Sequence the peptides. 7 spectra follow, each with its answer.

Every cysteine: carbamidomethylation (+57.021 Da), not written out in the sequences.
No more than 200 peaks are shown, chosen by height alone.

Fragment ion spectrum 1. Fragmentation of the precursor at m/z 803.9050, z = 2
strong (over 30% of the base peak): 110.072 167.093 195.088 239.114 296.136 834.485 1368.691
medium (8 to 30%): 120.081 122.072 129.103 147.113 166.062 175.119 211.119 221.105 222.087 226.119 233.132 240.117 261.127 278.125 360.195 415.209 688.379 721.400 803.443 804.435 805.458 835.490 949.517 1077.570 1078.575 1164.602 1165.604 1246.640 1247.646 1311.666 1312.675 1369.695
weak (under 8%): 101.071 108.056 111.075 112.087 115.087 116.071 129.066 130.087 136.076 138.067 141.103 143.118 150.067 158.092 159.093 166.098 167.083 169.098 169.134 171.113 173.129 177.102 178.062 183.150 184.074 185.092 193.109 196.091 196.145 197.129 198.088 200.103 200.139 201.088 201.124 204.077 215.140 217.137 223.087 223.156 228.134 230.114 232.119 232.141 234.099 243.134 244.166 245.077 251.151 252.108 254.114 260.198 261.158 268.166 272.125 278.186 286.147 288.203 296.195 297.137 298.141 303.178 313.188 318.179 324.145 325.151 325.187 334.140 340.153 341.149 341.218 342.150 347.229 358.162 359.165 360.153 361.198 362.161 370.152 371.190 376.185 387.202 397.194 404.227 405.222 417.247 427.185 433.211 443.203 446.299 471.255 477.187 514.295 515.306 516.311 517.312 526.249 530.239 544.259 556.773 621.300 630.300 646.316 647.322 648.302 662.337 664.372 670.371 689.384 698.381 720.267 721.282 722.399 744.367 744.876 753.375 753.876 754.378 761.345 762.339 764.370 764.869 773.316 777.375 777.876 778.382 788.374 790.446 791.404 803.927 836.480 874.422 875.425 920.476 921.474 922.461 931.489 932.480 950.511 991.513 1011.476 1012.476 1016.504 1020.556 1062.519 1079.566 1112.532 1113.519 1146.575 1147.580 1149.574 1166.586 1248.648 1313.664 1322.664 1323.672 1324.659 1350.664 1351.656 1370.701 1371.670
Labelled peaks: imm(Q) at 101.07; imm(H) at 110.07; imm(H) isotope at 111.08; imm(R-NH3) at 112.09; imm(F) at 120.08; int GA at 129.07; int LG-CO at 143.12; y1-NH3 at 158.09; int HG-CO at 167.09; int LG at 171.11; y1 at 175.12; int HG at 195.09; int HG isotope at 196.09; int IT-H2O at 197.13; a2 at 211.12; int IT at 215.14; b2-H2O at 221.11; int TQ at 230.11; b2 at 239.11; b2 isotope at 240.12; int FI at 261.16; b3-H2O at 278.13; b3 at 296.14; b3 isotope at 297.14; y2 at 303.18; int LGF at 318.18; y3-NH3 at 387.20; y3 at 404.23; a4 at 415.21; int DLGF at 433.21; b4 at 443.20; y4 at 517.31; b5 at 530.24; y5 at 664.37; y6 at 721.40; y6 isotope at 722.40; y14-H2O++ at 744.37; y14++ at 753.38; y14++ isotope at 753.88; y14++ 2nd isotope at 754.38; b8 at 773.32; y7 at 834.49; y7 isotope at 835.49; y8-NH3 at 932.48; y8 at 949.52; y9 at 1020.56; y10 at 1077.57; y10 isotope at 1078.58; y11-NH3 at 1147.58; y11 at 1164.60; y11 isotope at 1165.60; y12 at 1311.67; y12 isotope at 1312.68; y13-NH3 at 1351.66; y13 at 1368.69; y13 isotope at 1369.70; y13 2nd isotope at 1370.70
Suggested sequence: THGFSGADLGFITQR
ID confidence: almost certain
Backbone bonds with an ion: 14 of 14

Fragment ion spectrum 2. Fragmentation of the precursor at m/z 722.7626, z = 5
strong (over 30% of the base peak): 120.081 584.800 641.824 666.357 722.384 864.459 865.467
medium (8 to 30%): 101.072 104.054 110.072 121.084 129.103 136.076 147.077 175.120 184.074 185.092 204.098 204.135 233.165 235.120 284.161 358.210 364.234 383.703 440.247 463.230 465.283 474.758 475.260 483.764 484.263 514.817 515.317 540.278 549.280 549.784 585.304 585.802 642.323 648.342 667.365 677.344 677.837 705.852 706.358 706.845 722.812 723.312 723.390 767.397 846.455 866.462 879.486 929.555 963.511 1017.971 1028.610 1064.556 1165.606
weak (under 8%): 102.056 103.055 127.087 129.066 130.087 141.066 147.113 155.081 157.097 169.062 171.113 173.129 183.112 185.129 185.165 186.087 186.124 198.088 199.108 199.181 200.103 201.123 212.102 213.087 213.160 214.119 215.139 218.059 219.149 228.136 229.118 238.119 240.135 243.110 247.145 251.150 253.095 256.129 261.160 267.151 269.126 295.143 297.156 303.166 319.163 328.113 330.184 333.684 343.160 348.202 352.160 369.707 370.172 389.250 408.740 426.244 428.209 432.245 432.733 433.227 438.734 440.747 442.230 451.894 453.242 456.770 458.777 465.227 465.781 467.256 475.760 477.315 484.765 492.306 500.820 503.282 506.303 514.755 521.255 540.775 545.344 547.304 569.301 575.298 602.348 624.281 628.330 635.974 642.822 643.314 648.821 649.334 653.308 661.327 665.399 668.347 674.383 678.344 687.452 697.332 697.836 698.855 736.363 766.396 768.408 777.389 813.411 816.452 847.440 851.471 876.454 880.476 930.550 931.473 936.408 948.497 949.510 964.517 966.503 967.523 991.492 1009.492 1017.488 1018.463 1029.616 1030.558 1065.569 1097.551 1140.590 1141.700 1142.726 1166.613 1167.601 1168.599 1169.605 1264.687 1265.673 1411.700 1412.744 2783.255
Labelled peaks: imm(Q) at 101.07; imm(M) at 104.05; imm(H) at 110.07; imm(F) at 120.08; imm(F) isotope at 121.08; int GP-CO at 127.09; int AG at 129.07; y1-H2O at 129.10; y1-NH3 at 130.09; y1 at 147.11; int GP at 155.08; int PT-CO at 171.11; int LS-CO at 173.13; int LS-H2O at 183.11; int AN at 186.09; y2-H2O at 186.12; int PT at 199.11; int LS at 201.12; y2 at 204.14; int GPG at 212.10; int FV-CO at 219.15; int LD at 229.12; int FL-CO at 233.17; int PH at 235.12; int PGT-H2O at 238.12; int NAG at 243.11; int FV at 247.15; int HL at 251.15; b2 at 253.10; int PGT at 256.13; int FL at 261.16; int FF-CO at 267.15; int FF at 295.14; y3 at 319.16; y6++ at 333.68; int PHL at 348.20; int PFL at 358.21; int PGTN at 370.17; b6++ at 383.70; b11+++ at 428.21; y4 at 432.25; y8++ at 432.73; b7++ at 440.25; b7++ isotope at 440.75; b12+++ at 451.89; int PHLD at 463.23; b8-H2O++ at 474.76; b8-H2O++ isotope at 475.26; b8-H2O++ 2nd isotope at 475.76; b8++ at 483.76; b8++ isotope at 484.26; b8++ 2nd isotope at 484.77; b9-H2O++ at 540.28; b9-H2O++ isotope at 540.78; b9++ at 549.28; b9++ isotope at 549.78; y5 at 569.30; b10++ at 584.80; b10++ isotope at 585.30; b10++ 2nd isotope at 585.80; b11++ at 641.82; b11++ isotope at 642.32; b11++ 2nd isotope at 642.82; y6-H2O at 648.34; y6-NH3 at 649.33; b5 at 653.31; int PTPHLD at 661.33; y6 at 666.36; y6 isotope at 667.37; b12-H2O++ at 668.35; b12++ at 677.34; b13-NH3++ at 697.33; b13-NH3++ isotope at 697.84; b13++ at 705.85; b13++ isotope at 706.36; b6 at 766.40; y7 at 767.40; y8-H2O at 846.46; y8-NH3 at 847.44; y8 at 864.46; y8 isotope at 865.47; b7 at 879.49; b8-H2O at 948.50; y9 at 963.51; y9 isotope at 964.52; b8 at 966.50; b20-H2O++ at 1017.49; b20-NH3++ at 1017.97; y10 at 1064.56; b9 at 1097.55; y11 at 1165.61; y11 isotope at 1166.61; y12 at 1264.69
Suggested sequence: HDRPFLLSMANAGPGTNGSQFFVTTVPTPHLDGK
ID confidence: almost certain
Backbone bonds with an ion: 22 of 33

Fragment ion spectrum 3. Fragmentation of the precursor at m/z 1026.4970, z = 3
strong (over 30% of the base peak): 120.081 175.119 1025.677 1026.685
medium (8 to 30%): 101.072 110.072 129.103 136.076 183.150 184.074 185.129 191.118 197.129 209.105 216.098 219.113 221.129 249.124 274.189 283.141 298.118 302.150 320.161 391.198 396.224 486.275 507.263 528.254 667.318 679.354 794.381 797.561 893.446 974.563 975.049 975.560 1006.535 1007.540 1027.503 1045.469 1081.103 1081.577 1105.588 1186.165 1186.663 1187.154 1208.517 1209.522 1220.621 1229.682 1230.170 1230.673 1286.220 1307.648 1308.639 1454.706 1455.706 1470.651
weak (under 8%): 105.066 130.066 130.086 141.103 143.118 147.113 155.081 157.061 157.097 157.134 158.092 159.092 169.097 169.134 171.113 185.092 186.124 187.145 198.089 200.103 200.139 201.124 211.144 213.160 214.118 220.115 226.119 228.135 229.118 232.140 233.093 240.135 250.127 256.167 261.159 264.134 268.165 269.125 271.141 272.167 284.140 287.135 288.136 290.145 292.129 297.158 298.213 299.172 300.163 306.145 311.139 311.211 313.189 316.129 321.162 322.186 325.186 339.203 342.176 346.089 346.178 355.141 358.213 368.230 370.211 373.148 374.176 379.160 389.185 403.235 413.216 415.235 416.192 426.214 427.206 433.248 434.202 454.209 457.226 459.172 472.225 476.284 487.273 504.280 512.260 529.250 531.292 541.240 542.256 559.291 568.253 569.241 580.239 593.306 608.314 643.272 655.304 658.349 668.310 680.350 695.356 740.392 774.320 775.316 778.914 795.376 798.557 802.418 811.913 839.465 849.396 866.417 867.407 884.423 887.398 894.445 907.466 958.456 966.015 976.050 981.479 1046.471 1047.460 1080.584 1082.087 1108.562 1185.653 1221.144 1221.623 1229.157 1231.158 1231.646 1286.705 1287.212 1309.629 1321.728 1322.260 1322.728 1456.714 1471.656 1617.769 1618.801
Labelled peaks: imm(H) at 110.07; imm(Y) at 136.08; y1-NH3 at 158.09; imm(W) at 159.09; y1 at 175.12; int SGA at 216.10; int GAP at 226.12; int APA at 240.14; int GVN at 271.14; int PAN at 283.14; a2 at 288.14; y2 at 290.15; b2-H2O at 298.12; int VQA at 299.17; b2 at 316.13; int NVQ at 342.18; b3-H2O at 355.14; b3 at 373.15; int NLY at 391.20; int PANL at 396.22; y3 at 427.21; b4-H2O at 454.21; b4 at 472.23; y4 at 528.25; b5-H2O at 568.25; b5-NH3 at 569.24; y5 at 643.27; int PANLYV at 658.35; b6-H2O at 667.32; b6-NH3 at 668.31; y6 at 774.32; y14++ at 849.40; b8-H2O at 866.42; b8-NH3 at 867.41; b8 at 884.42; y7 at 887.40; y8 at 958.46; y9 at 1045.47; y9 isotope at 1046.47; y10 at 1208.52; y10 isotope at 1209.52; y12 at 1470.65; y12 isotope at 1471.66
Suggested sequence: EWGVNVQALSGAPANLYVYSALMDTHDR
ID confidence: highly likely
Backbone bonds with an ion: 16 of 27

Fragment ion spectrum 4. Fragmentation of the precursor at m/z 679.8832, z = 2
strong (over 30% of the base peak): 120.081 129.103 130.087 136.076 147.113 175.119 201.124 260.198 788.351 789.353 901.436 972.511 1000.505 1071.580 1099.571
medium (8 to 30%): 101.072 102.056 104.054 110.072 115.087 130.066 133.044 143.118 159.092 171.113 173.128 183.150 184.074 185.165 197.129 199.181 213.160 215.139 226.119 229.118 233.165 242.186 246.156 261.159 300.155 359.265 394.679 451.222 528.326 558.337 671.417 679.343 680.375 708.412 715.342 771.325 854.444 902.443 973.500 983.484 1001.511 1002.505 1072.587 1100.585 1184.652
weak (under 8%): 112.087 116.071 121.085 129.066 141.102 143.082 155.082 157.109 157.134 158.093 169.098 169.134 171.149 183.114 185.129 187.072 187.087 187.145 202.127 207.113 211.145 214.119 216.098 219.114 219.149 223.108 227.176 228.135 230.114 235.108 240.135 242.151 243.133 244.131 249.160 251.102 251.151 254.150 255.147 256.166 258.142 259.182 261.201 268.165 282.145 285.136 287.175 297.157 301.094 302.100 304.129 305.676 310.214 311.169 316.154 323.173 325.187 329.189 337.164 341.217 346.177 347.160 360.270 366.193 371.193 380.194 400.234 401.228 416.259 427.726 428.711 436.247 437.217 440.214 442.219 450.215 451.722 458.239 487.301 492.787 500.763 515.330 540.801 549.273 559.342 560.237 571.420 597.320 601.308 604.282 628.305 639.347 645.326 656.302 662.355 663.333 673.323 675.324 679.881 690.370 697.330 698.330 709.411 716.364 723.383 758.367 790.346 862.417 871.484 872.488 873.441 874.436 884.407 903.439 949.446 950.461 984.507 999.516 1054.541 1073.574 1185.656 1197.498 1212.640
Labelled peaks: imm(R-NH3) at 112.09; y1-H2O at 129.10; y1-NH3 at 130.09; imm(C(cam)) at 133.04; y1 at 147.11; imm(W) at 159.09; y2-H2O at 242.19; y2 at 260.20; y2 isotope at 261.20; b5++ at 337.16; y3 at 359.27; y3 isotope at 360.27; b6++ at 394.68; b7-H2O++ at 442.22; b7++ at 451.22; b7++ isotope at 451.72; b4 at 560.24; y5 at 571.42; a5 at 645.33; b5-NH3 at 656.30; b5 at 673.32; prec++ at 679.88; b6-NH3 at 771.33; b6 at 788.35; b6 isotope at 789.35; a7 at 873.44; b7-NH3 at 884.41; b7 at 901.44; b7 isotope at 902.44; b7 2nd isotope at 903.44; a8 at 972.51; b8-NH3 at 983.48; b8 at 1000.51; b8 isotope at 1001.51; a9 at 1071.58; a9 isotope at 1072.59; b9 at 1099.57; y10-H2O at 1184.65; y10-H2O isotope at 1185.66
Suggested sequence: RCGWLDLVVLK
ID confidence: almost certain
Backbone bonds with an ion: 7 of 10

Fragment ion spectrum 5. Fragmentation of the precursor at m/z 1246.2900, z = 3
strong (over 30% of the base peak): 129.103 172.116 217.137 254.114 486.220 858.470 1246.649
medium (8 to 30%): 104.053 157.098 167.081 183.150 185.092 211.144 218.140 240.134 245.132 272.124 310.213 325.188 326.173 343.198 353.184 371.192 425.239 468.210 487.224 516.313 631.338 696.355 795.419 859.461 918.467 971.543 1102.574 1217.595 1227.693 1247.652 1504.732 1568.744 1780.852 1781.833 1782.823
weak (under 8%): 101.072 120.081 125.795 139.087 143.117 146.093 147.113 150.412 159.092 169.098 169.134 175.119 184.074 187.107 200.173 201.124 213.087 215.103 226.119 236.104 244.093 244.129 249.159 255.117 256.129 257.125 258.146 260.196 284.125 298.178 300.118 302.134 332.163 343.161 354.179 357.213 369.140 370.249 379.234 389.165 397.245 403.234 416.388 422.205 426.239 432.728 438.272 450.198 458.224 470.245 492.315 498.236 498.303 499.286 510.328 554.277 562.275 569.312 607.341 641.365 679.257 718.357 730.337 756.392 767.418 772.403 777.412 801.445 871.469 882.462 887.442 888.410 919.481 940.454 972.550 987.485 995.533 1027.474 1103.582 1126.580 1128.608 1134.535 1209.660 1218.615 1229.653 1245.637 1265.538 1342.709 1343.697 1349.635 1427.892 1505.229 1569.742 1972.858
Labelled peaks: imm(Q) at 101.07; imm(M) at 104.05; y1-H2O at 129.10; y1 at 147.11; a2 at 217.14; a2 isotope at 218.14; b2 at 245.13; int PSS-H2O at 254.11; int PSS-H2O isotope at 255.12; y2 at 260.20; int PSS at 272.12; int SVD-H2O at 284.13; int PDS at 300.12; int SVD at 302.13; int PLV at 310.21; int SLM at 332.16; int GGLD at 343.16; int VEK at 357.21; int PSSV at 371.19; int SSVD at 389.17; int PLVS at 397.25; int VDPL at 425.24; int VDPL isotope at 426.24; int PSSVD at 486.22; int PSSVD isotope at 487.22; b5-H2O at 498.24; y4-H2O at 498.30; y4-NH3 at 499.29; int PLVSL at 510.33; y4 at 516.31; y5 at 631.34; int PLVSLM at 641.37; int PDSTYD at 679.26; b7 at 730.34; y7 at 801.45; y8 at 858.47; y17++ at 940.45; y9 at 971.54; y9 isotope at 972.55; y10 at 1102.57; y10 isotope at 1103.58; b11 at 1126.58; y11 at 1217.60; y24++ at 1349.64; y14 at 1568.74; y14 isotope at 1569.74; y16 at 1780.85
Suggested sequence: MLPSSVDPLVSLMMVEKVPDSTYDMIGGLDQQIK
ID confidence: highly likely
Backbone bonds with an ion: 16 of 33

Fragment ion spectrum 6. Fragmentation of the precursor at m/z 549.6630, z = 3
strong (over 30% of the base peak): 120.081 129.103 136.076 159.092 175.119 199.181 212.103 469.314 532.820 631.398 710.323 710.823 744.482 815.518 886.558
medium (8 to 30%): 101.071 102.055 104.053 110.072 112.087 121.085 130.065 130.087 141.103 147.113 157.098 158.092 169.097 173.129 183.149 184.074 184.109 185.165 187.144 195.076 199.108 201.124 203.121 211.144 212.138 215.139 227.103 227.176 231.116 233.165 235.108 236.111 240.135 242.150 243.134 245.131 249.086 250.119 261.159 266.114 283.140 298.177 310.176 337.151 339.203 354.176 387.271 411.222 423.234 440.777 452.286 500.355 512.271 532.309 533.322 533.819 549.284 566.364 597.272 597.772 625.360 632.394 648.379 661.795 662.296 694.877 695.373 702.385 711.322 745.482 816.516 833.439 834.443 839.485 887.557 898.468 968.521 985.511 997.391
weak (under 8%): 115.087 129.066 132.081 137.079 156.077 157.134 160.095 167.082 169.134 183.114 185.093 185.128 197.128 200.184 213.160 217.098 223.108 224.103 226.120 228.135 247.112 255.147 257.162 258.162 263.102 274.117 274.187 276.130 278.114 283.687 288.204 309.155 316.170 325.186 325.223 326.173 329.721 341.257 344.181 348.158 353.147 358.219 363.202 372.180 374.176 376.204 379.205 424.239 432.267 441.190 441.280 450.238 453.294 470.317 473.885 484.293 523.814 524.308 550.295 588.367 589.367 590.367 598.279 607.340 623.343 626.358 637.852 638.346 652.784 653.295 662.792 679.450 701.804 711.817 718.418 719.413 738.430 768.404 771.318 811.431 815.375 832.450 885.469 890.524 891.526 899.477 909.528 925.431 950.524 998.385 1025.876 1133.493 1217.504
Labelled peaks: imm(Q) at 101.07; imm(E) at 102.06; y1-H2O at 129.10; y1-NH3 at 130.09; imm(Y) at 136.08; imm(Y) isotope at 137.08; y1 at 147.11; b2-NH3 at 211.14; b5++ at 283.69; y2 at 310.18; b3 at 341.26; y3 at 411.22; b4-NH3 at 452.29; b4 at 469.31; b4 isotope at 470.32; y4 at 512.27; y9-H2O++ at 532.31; b5 at 566.36; y5-H2O at 607.34; y5 at 625.36; y5 isotope at 626.36; b6 at 679.45; y6 at 738.43; y7 at 839.49; b8-H2O at 891.53; b8 at 909.53; y8-H2O at 950.52; y8 at 968.52
Suggested sequence: KVIQPLETLLTTYK
ID confidence: highly likely
Backbone bonds with an ion: 11 of 13

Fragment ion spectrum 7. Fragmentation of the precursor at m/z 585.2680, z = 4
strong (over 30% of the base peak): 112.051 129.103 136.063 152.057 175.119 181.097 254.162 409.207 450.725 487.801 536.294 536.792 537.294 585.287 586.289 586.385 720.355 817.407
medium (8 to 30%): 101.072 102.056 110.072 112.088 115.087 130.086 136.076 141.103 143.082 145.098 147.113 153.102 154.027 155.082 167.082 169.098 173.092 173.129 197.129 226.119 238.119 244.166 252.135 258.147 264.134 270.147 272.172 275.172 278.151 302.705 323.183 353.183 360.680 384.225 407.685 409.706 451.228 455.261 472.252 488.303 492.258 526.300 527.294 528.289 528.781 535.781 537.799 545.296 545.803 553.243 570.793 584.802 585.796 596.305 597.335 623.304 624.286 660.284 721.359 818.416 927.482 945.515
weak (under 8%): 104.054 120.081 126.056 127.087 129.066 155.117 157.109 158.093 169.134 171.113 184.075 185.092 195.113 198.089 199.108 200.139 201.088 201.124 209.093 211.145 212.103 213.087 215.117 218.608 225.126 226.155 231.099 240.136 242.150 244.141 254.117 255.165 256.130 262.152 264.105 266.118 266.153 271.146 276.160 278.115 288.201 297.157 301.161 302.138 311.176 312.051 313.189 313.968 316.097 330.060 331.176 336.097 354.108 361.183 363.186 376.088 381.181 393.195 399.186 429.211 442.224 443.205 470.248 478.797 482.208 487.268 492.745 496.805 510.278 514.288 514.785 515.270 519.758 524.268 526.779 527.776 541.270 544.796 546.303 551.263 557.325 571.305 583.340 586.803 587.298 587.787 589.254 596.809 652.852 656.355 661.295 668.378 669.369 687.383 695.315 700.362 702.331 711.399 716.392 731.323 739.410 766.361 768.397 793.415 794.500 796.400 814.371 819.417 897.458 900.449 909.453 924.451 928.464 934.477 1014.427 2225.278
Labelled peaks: imm(E) at 102.06; imm(R-NH3) at 112.09; y1-H2O at 129.10; y1-NH3 at 130.09; y1 at 147.11; y2-H2O at 226.16; y2 at 244.17; b2 at 254.16; b2 isotope at 255.17; y3-H3PO4 at 313.19; b3-H3PO4 at 323.18; y4-H3PO4 at 384.23; b8-H2O++ at 407.69; b9-H2O++ at 443.21; y5-H3PO4 at 455.26; y11-H3PO4++ at 470.25; y4 at 482.21; y6-H3PO4 at 526.30; y5 at 553.24; b5 at 589.25; y7-H3PO4 at 597.34; y6 at 624.29; b6 at 660.28; y8-H3PO4 at 668.38; y7 at 695.32; b7 at 731.32; y9-H3PO4 at 739.41; y8 at 766.36; b8-H2O at 814.37; b10-H3PO4 at 934.48; b10-H2O at 1014.43
Suggested sequence: RPS(+79.97)PAAATAEPATEAAAAAAAS(+79.97)PK
ID confidence: almost certain
Backbone bonds with an ion: 11 of 23

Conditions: Origin (species): Neurospora crassa. Enzymatic digestion was performed using trypsin. Measured on Q Exactive.